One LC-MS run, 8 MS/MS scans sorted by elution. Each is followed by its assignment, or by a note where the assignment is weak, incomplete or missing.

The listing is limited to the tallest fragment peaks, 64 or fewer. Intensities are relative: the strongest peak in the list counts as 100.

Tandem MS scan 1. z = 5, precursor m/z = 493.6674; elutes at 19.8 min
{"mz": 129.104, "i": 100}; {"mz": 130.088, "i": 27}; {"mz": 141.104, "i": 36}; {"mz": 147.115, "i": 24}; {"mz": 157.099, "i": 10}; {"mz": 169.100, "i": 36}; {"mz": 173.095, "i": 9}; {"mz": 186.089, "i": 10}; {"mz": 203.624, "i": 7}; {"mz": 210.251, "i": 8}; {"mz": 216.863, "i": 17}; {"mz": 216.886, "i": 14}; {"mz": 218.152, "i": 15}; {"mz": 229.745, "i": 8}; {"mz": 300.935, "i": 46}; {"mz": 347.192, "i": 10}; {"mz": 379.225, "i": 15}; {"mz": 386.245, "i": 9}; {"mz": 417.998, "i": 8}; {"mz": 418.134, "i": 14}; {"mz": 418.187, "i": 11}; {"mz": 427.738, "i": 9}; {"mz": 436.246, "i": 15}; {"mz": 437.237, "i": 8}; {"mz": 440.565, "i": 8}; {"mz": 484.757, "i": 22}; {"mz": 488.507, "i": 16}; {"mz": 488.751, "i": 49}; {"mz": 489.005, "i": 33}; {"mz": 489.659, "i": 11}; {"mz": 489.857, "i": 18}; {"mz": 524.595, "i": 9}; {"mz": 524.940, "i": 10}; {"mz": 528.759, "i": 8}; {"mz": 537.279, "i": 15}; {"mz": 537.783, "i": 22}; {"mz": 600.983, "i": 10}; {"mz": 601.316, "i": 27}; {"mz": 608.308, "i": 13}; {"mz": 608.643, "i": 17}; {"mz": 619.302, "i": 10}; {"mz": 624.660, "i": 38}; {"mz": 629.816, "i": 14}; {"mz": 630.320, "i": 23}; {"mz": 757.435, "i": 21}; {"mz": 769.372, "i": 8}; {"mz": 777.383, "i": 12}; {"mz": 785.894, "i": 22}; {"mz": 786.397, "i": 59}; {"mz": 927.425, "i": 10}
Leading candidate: unassigned

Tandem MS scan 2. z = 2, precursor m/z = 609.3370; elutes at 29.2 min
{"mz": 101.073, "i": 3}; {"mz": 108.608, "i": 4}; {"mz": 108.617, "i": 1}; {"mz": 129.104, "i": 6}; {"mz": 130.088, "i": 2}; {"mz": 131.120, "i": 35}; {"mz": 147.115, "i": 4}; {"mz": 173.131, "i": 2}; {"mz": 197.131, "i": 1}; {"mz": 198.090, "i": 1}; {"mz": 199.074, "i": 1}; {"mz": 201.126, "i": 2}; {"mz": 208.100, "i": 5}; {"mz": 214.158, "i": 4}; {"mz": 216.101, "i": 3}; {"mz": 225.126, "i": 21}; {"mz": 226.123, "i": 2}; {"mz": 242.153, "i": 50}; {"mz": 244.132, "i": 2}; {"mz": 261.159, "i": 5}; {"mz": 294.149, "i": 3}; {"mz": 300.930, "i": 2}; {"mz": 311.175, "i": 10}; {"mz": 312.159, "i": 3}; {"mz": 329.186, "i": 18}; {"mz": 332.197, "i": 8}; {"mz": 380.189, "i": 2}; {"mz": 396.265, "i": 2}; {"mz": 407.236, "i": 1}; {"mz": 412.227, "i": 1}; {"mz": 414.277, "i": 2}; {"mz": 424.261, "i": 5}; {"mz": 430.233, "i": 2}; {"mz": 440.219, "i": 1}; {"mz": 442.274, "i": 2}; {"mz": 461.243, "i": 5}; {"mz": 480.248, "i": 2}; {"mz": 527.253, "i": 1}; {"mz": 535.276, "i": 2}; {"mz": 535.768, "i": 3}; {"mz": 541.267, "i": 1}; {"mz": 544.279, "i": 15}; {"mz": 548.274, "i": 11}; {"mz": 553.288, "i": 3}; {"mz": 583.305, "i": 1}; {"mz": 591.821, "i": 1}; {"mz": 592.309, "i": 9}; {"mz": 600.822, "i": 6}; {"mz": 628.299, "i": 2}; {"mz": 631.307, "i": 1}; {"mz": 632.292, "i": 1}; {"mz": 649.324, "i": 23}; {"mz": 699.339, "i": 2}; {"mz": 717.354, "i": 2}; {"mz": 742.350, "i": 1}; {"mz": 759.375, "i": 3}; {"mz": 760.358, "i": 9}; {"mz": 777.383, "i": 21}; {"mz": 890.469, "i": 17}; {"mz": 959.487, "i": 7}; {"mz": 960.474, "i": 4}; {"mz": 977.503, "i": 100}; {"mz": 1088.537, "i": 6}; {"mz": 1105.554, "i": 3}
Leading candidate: unidentified

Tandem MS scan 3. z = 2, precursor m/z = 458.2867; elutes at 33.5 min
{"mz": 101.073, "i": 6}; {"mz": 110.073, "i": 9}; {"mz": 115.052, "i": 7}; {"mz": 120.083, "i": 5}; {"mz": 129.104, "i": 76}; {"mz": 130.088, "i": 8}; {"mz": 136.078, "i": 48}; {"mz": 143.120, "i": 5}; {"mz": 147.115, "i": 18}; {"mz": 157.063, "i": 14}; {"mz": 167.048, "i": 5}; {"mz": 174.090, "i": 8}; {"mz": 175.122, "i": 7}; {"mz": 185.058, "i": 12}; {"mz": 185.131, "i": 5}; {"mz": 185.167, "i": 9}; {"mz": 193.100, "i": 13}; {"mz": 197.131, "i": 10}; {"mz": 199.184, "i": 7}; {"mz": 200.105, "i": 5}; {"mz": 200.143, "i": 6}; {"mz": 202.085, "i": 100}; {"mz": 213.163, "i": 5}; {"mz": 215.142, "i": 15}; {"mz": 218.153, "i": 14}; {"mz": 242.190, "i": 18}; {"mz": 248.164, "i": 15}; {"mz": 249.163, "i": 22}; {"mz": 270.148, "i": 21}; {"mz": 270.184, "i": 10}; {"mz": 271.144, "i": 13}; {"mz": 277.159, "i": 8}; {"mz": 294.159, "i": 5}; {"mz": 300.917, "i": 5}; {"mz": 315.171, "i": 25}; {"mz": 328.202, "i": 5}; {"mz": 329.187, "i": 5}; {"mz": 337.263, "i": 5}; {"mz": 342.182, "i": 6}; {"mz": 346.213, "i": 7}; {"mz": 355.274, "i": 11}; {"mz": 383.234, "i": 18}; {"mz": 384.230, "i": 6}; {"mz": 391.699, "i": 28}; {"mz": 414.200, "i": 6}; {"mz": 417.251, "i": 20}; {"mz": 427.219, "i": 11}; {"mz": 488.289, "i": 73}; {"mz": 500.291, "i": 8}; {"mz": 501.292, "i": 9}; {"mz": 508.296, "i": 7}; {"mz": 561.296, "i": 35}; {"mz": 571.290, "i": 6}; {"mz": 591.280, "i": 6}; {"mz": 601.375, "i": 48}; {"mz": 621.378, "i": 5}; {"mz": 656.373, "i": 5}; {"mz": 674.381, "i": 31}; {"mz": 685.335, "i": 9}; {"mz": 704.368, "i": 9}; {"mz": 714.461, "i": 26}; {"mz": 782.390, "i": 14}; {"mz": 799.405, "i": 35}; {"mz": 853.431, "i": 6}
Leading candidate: LKLPTDTK
Match confidence: tentative, 60%
Other candidates: something unlisted - tentative, 40%
Assigned peaks:
| m/z | ion |
|---|---|
| 147.115 | y1 |
| 248.164 | y2 |
| 561.296 | y5 |
| 674.381 | y6 |
| 242.190 | b2 |
| 355.274 | b3 |
| 129.104 | y1-H2O |
| 130.088 | y1-NH3 |
| 656.373 | y6-H2O |
| 337.263 | b3-H2O |
| 218.153 | b4-NH3^2 |
Looks chimeric with: ELYIAPNSEHAK [z=3] - y5 571.290, y6 685.335, y7 782.390, y8 853.431

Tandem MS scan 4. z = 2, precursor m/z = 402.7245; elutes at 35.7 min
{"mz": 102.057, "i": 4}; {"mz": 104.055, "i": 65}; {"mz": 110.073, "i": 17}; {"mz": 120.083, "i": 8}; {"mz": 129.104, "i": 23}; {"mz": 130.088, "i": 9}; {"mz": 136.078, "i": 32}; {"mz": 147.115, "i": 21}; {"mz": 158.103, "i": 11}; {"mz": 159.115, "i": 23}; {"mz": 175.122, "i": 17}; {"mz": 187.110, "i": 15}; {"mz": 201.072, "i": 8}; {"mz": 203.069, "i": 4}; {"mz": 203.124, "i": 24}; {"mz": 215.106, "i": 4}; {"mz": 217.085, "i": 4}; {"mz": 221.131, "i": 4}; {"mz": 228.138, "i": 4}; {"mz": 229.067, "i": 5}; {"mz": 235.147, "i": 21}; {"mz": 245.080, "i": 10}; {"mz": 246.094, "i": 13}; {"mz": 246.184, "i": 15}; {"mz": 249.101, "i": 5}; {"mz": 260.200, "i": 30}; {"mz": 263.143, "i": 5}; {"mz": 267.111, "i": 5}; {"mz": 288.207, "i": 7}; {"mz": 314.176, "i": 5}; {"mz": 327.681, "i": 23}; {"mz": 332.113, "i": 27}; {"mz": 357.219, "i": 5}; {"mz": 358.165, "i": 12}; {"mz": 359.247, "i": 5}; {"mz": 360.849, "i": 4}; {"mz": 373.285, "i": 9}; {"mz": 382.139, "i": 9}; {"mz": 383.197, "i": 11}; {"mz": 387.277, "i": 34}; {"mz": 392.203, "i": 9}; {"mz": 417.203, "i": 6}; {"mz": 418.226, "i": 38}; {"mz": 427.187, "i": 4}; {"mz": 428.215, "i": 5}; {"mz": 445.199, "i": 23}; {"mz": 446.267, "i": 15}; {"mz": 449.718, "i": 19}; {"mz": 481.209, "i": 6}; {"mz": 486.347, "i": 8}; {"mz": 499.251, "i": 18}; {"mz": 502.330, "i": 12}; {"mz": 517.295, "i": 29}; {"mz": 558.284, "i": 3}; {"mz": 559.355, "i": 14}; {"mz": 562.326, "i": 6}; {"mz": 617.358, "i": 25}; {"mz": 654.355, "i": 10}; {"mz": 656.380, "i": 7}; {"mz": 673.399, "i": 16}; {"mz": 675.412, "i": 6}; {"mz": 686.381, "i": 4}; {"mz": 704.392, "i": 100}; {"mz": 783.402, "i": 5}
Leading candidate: MNIAEVK
Match confidence: fairly confident, 90%
Assigned peaks:
| m/z | ion |
|---|---|
| 147.115 | y1 |
| 246.184 | y2 |
| 446.267 | y4 |
| 559.355 | y5 |
| 673.399 | y6 |
| 246.094 | b2 |
| 129.104 | y1-H2O |
| 130.088 | y1-NH3 |
| 357.219 | y3-H2O |
| 229.067 | b2-NH3 |
| 102.057 | imm(E) |
| 104.055 | imm(M) |

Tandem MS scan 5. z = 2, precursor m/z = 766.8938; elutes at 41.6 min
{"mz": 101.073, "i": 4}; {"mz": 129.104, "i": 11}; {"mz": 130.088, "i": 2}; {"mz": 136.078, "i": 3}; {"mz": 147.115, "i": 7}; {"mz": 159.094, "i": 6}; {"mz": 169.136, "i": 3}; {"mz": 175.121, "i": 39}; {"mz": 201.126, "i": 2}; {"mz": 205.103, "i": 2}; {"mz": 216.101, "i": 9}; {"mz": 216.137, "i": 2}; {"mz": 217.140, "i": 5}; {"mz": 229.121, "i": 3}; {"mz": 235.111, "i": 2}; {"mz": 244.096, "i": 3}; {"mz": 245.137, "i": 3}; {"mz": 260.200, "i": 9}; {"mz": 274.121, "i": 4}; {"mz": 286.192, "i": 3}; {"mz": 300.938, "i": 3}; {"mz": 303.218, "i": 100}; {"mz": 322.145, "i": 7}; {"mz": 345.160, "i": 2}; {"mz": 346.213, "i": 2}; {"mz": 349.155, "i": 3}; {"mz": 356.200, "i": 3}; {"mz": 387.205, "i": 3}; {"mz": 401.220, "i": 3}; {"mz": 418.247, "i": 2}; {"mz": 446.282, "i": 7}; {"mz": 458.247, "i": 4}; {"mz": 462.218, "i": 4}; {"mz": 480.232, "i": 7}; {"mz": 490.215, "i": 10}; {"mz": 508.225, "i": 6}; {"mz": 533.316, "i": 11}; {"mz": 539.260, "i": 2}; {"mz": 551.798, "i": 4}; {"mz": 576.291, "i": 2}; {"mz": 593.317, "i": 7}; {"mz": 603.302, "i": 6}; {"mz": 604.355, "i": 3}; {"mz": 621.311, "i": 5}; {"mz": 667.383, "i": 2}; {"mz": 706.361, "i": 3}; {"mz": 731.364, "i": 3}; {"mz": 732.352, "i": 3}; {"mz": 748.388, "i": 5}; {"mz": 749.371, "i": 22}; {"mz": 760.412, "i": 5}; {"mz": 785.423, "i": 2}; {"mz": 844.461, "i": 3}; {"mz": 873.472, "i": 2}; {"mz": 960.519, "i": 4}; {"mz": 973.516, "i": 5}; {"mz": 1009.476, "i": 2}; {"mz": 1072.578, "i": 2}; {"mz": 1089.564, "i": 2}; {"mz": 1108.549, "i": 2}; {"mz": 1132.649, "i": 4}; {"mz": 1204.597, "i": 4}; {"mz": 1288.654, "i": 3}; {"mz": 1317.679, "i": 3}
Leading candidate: IMDTVEANEALAQK
Match confidence: fairly confident, 90%
Assigned peaks:
| m/z | ion |
|---|---|
| 147.115 | y1 |
| 346.213 | y3 |
| 844.461 | y8 |
| 973.516 | y9 |
| 1072.578 | y10 |
| 1288.654 | y12 |
| 245.137 | b2 |
| 129.104 | y1-H2O |
| 130.088 | y1-NH3 |
| 217.140 | a2 |
| 101.073 | imm(Q) |

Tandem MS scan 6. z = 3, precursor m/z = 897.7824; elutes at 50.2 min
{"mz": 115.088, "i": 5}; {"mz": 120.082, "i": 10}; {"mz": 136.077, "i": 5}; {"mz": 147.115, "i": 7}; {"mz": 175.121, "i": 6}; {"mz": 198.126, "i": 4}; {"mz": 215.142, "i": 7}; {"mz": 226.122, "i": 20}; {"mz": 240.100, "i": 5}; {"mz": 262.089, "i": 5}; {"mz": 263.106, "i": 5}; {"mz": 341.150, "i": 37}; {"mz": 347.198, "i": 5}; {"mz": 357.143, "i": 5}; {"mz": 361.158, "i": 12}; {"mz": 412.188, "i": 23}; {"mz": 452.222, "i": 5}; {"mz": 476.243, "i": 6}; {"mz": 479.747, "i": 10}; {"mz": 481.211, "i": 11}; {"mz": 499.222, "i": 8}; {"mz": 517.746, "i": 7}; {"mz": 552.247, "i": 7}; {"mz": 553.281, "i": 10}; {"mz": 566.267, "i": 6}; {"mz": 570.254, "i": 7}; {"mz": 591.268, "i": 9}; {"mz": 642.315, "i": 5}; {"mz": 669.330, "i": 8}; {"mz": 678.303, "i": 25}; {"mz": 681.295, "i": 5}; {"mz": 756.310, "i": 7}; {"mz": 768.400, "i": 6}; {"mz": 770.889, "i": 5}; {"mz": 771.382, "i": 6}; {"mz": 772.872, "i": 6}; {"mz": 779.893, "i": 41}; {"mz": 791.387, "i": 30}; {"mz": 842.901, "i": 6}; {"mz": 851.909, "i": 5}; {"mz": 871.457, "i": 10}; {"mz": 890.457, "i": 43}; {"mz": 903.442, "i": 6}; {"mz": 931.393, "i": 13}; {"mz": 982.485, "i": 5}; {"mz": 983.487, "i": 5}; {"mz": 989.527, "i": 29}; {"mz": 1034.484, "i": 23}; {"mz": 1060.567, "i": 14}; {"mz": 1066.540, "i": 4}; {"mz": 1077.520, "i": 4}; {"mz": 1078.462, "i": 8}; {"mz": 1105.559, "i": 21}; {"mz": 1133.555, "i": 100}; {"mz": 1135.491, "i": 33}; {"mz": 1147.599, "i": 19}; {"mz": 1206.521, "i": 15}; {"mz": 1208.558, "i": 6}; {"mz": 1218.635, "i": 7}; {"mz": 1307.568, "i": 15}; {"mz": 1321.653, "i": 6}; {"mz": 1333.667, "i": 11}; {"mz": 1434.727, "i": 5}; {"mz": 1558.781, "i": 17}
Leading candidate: no peptide assigned

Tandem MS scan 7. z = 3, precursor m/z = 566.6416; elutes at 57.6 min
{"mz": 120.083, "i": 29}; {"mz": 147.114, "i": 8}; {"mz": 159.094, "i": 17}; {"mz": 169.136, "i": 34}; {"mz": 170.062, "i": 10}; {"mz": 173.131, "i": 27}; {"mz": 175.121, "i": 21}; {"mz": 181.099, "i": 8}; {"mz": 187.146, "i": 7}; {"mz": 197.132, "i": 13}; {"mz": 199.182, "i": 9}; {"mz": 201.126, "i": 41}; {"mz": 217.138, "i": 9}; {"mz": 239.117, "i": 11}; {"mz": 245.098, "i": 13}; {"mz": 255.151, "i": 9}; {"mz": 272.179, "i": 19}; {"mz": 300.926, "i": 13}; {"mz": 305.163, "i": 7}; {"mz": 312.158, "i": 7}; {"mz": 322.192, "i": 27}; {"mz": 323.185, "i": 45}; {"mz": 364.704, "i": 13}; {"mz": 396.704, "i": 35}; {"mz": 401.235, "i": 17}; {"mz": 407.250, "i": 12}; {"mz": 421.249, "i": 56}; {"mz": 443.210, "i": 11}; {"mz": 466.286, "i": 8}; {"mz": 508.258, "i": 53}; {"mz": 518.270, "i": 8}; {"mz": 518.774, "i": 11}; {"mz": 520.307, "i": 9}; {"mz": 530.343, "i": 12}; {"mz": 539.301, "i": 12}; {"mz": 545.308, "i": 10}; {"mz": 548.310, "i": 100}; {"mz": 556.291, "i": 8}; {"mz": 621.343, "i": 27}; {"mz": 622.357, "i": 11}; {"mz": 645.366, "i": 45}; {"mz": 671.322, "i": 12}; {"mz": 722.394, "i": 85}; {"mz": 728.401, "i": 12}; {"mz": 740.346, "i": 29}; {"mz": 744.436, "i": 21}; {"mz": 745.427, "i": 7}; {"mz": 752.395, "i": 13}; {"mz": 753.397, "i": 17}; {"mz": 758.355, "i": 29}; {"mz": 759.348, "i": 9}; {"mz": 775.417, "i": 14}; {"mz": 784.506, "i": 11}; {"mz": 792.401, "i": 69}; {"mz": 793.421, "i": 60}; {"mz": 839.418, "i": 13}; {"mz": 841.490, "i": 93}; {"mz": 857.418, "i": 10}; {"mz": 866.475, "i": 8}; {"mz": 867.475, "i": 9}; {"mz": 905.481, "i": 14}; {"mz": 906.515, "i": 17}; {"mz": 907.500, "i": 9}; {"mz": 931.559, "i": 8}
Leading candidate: unassigned

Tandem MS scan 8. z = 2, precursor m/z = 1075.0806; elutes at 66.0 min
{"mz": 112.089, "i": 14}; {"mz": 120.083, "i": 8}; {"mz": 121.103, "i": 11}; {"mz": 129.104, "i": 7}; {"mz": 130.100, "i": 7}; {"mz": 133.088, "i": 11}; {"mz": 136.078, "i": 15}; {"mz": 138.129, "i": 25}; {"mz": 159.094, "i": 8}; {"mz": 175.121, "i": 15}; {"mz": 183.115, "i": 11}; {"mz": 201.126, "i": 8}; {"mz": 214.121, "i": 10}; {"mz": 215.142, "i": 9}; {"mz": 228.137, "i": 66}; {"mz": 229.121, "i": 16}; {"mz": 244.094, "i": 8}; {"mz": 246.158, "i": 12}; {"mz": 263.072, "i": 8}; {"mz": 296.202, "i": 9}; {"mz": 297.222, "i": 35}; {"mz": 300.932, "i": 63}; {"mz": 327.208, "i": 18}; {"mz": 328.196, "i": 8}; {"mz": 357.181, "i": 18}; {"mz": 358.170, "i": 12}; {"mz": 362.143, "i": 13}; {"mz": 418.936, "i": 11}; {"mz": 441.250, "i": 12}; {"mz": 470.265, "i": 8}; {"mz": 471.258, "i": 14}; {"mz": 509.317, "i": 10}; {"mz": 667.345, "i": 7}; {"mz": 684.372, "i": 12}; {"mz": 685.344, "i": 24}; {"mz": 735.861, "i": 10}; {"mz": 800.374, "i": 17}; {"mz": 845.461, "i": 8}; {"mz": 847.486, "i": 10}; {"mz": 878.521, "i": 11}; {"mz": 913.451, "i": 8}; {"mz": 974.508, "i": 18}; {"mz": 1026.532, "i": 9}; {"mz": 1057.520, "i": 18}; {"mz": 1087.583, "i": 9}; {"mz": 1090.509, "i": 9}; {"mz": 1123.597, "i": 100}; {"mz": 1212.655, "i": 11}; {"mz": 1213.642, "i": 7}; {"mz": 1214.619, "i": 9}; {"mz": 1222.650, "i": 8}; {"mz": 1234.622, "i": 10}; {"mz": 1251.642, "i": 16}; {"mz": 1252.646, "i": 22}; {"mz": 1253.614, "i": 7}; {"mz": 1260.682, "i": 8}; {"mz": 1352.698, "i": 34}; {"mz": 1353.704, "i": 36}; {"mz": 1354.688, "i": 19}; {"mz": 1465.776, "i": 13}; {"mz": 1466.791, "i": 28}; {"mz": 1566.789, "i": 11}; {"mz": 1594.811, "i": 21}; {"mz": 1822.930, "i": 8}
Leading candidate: not identified

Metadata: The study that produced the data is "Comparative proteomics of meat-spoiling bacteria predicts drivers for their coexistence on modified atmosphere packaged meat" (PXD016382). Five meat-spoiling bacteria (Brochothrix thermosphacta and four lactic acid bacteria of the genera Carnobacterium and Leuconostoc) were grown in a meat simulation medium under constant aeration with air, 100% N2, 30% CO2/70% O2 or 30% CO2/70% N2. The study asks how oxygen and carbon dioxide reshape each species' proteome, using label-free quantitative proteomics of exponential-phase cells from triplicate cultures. The sample: material: bacterial cells; medium: meat simulation medium; time: exponential growth phase. Digestion: trypsin. MS2 spectra: HCD, acquired on Q Exactive HF-X.